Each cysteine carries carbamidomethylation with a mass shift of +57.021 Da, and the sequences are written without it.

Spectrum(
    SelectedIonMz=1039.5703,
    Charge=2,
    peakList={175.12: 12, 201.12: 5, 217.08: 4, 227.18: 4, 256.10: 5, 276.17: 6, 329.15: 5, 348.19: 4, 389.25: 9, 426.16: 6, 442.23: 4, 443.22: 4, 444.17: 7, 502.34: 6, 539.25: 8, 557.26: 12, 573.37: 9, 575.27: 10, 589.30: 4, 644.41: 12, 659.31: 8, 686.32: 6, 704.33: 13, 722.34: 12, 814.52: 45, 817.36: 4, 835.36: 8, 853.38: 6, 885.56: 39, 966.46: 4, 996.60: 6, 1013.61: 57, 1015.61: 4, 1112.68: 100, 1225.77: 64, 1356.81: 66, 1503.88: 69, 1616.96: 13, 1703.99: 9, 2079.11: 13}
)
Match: DTGTSLFMIVQAGLAALLTR
Certainty: secure
Runners-up: none
Error: +0.9 ppm
Share of listed intensity explained: 90%
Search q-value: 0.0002
Taxon: Streptomyces rimosus
Order taken from the database: D1-T2, G3-T4, G13-L14
Fragment assignments:
175.12  y1
201.12  internal SL
217.08  b2
227.18  internal LL
256.10  b3-H2O
276.17  y2
348.19  internal SLF
389.25  y3
444.17  b5-H2O
502.34  y4
557.26  b6-H2O
573.37  y5
575.27  b6
644.41  y6
704.33  b7-H2O
722.34  b7
814.52  y8
835.36  b8-H2O
853.38  b8
885.56  y9
966.46  b9
1013.61  y10
1112.68  y11
1225.77  y12
1356.81  y13
1503.88  y14
1616.96  y15
1703.99  y16

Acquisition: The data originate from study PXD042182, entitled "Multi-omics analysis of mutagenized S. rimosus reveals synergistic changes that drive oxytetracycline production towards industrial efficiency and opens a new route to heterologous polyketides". The sample derives from Streptomyces rimosus subsp. rimosus. Sample conditions: material: cells. Proteolysis was carried out with trypsin. What were the spectra measured on? Q Exactive HF. Multiply charged fragments may be listed at their singly charged m/z, since the data were charge-deconvoluted.